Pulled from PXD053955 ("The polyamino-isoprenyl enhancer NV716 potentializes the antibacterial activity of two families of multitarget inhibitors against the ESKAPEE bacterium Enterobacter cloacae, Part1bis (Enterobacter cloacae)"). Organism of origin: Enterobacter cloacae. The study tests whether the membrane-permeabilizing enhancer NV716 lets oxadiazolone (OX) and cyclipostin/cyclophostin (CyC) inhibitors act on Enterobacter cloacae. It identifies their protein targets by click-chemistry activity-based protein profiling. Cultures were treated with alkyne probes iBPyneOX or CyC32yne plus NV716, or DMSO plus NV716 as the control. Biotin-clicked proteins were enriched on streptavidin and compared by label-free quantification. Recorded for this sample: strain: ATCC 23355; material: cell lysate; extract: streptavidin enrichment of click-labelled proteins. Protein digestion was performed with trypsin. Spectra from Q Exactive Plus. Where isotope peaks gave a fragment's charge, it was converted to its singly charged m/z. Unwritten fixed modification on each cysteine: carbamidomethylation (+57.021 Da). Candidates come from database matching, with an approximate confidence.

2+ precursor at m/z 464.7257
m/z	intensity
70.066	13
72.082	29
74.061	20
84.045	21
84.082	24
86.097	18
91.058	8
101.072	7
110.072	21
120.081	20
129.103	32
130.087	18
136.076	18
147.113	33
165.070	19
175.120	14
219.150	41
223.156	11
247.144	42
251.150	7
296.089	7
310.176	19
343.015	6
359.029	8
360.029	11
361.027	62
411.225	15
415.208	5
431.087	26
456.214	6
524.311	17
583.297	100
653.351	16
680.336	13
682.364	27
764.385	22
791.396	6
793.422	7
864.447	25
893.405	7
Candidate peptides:
* M(+15.99)QELTYK: very strong
Modifications: oxidation on M1
Molecular formula: C40H65N9O14S
Monoisotopic mass: 927.4372 Da
Bonds covered: 5 of 6
Protein: Phosphoribosylaminoimidazole-succinocarboxamide synthase (purC, A0ABD0BS70)
Location: 151-157
Taxon: Enterobacter cloacae
Precursor neutral mass: 927.437 Da
Matched peaks: 74.061 immonium T, 84.045 immonium E-H2O, 84.082 immonium K-NH3, 86.097 immonium L/I, 101.072 immonium Q, 129.103 y1-H2O, 130.087 y1-NH3, 136.076 immonium Y, 147.113 y1, 310.176 y2, 411.225 y3, 456.214 p-NH3++, 524.311 y4, 653.351 y5, 764.385 y6-NH3